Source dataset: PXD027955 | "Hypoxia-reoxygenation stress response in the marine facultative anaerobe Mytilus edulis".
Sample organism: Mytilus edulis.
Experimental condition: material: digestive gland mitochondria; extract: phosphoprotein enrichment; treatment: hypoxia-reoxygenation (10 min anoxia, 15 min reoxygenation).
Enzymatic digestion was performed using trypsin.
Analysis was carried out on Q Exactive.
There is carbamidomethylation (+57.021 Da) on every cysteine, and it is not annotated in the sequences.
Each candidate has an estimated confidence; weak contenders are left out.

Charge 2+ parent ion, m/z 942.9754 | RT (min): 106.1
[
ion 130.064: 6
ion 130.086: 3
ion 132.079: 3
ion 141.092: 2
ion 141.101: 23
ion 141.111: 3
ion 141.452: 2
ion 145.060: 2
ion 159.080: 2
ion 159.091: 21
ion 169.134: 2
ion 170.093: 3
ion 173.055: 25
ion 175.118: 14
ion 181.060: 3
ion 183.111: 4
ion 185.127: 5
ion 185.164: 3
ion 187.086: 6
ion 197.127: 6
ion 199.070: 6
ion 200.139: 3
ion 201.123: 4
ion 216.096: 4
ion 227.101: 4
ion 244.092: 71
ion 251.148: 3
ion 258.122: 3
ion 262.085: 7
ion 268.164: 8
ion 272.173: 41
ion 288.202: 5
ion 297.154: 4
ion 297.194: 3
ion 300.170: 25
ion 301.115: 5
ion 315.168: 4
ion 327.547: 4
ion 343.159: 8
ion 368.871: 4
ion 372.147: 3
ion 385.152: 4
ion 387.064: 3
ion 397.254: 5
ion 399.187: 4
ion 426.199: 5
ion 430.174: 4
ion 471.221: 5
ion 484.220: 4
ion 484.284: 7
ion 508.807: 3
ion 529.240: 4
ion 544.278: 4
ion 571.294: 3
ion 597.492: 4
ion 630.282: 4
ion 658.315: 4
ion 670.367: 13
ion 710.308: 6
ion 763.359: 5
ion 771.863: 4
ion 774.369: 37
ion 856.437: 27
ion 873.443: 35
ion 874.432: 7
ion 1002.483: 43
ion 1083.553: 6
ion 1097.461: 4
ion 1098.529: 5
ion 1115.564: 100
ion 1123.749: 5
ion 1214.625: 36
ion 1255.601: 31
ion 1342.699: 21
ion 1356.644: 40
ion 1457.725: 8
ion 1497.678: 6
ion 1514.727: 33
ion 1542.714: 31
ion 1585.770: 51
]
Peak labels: 175.12 y1 +R, 288.20 y2 +L, 774.37 y6, 873.44 y7 +V, 1002.48 y8 +E, 1115.56 y9 +L, 1214.63 y10 +V, 1342.70 y11 +Q, 1457.73 y12 +D, 1514.73 y13 +G, 1585.77 y14 +A, 300.17 b2 +LW, 1098.53 y9-NH3, 272.17 a2, 145.06 internal GD-CO, 173.06 internal GD, 216.10 internal DQ-CO, 244.09 internal DQ, 258.12 internal WA, 301.12 internal GDQ, 343.16 internal DQV, 372.15 internal AGDQ, 159.09 Imm-W
Candidate: LWAGDQVLEVNNEELR [99%]
Modifications: none
Chemical formula: C82H129N23O28
Calculated monoisotopic mass: 1883.9377 Da
Intensity explained: 61%
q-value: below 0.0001
Protein match: MPDZ (MEDL_60735, A0A8S3V2I2)
Organism: Mytilus edulis
Precursor neutral mass: 1883.936 Da
Order not shown by the fragments: L1-W2, N11-E14